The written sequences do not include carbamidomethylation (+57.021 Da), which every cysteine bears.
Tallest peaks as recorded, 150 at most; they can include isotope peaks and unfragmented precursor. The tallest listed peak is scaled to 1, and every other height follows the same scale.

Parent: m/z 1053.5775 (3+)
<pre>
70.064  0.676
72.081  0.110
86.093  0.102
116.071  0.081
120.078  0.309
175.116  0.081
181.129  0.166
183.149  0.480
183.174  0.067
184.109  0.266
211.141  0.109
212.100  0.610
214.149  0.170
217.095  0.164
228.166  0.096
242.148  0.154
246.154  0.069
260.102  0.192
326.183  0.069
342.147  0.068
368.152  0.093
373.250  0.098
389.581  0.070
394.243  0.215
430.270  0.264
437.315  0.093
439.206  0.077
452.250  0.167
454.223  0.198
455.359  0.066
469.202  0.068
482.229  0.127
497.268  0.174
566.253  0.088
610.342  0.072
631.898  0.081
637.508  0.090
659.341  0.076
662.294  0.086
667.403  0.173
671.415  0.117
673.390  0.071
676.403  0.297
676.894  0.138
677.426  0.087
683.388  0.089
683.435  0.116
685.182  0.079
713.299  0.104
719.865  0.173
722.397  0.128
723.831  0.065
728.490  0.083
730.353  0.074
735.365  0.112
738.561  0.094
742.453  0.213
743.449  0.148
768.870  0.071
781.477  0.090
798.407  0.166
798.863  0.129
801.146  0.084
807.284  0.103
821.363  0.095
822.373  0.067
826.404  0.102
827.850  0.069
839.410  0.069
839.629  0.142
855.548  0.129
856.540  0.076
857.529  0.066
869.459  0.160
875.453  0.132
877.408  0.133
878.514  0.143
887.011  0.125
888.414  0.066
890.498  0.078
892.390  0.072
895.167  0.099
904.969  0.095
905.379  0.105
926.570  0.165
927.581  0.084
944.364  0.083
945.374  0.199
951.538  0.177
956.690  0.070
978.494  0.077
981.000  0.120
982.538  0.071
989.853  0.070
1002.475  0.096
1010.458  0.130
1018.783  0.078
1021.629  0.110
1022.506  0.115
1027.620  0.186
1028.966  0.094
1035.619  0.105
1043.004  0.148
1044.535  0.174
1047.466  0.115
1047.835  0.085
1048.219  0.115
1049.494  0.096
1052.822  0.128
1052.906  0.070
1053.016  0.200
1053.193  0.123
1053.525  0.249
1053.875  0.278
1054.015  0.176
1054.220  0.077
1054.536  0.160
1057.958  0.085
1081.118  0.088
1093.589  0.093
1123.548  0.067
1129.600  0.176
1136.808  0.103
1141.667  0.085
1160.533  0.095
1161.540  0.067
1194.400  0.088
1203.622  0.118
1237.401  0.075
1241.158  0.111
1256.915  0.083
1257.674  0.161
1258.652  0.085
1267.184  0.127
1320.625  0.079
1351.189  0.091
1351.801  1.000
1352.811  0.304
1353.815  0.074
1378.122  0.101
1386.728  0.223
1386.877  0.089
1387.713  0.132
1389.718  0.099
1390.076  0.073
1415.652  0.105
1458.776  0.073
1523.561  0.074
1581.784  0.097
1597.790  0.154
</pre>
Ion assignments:
y(1): 175.12
y(3): 373.25
y(4): 430.27
y(6): 671.42
y(7): 742.45
y(8): 855.55
y(9): 926.57
y(10): 1027.62
y(11): 1141.67
y(13): 1351.80
y(13)^2+: 676.40
y(15)^2+: 781.48
y(17)^2+: 887.01
y(18)^2+: 951.54
b(4): 437.32
b(6): 683.39
b(7): 869.46
b(8): 982.54
b(9): 1129.60
b(10): 1257.67
b(11): 1386.73
b(13): 1597.79
y(13)-18^2+: 667.40
y(17)-17^2+: 878.51
int QEPN: 469.20
int PLNTA: 497.27
Imm-P: 70.06
Imm-V: 72.08
Imm-F: 120.08
y(9) isotope: 927.58
y(13) isotope: 1352.81
y(13) 2nd isotope: 1353.82
Candidate peptides:
1. LLPLMDWLFQEPNPIPLNTALAQLGVVR [0.90]
Calculated monoisotopic mass: 3157.7362 Da | Bonds covered: 18 of 27 | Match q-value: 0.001 | Precursor neutral mass: 3157.711 Da | Order not fixed by the main ion series: L1-L4, M5-D6, P12-N13, P14-I15, P16-L17, Q23-L24

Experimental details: Source species: Morus alba. Experimental condition: material: suspension culture cells; extract: total protein, phenol extraction, tryptic digest. The digestion used trypsin. Recorded with CID fragmentation (instrument: 6550 iFunnel Q-TOF LC/MS).